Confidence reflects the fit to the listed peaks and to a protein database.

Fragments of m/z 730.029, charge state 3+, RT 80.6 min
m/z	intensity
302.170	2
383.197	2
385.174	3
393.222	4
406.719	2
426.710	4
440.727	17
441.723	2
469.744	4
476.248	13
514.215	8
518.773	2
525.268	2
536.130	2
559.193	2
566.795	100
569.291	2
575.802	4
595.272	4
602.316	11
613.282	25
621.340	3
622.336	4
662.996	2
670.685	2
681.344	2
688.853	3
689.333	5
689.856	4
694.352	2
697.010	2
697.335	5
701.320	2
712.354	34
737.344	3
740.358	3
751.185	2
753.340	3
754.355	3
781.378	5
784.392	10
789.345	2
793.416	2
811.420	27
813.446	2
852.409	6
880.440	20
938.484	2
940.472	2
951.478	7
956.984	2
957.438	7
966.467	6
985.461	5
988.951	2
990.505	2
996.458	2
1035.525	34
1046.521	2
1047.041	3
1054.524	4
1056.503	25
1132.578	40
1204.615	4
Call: VPADTEVVC(pam)APPT(-h2o)AYIDFAR (85%)
Monoisotopic mass: 2187.0670 Da; Share of listed intensity explained: 68%; Backbone bonds with an ion: 12 of 19; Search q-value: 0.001; Protein match: Triosephosphate isomerase (TPI1, P60174); Location: 34-53; Neutral mass: 2187.065 Da; Order not shown by the fragments: P2-D4, T5-E6, T13-A14, I16-D17, F18-R20
Peak labels:
302.170	y5-H2O++
383.197	b4+
385.174	int(PADT)
393.222	y3+
469.744	y8++
514.215	int(PADTE)
566.795	y10++
595.272	b6-H2O+
602.316	y11++
613.282	b6+
621.340	y5+
689.333	y12++
694.352	b7-H2O+
697.010	y19+++
712.354	b7+
784.392	y6+
793.416	b8-H2O+
811.420	b8+
938.484	y8+
985.461	b9+
1035.525	y9+
1056.503	b10+
1132.578	y10+

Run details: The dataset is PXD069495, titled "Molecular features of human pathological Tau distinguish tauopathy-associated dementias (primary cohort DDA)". The sample is from Homo sapiens. Sample details: material: cerebral cortex; clinical group: chronic traumatic encephalopathy; extract: sarkosyl-insoluble fraction. Proteolytic enzyme: trypsin. Run on timsTOF Pro.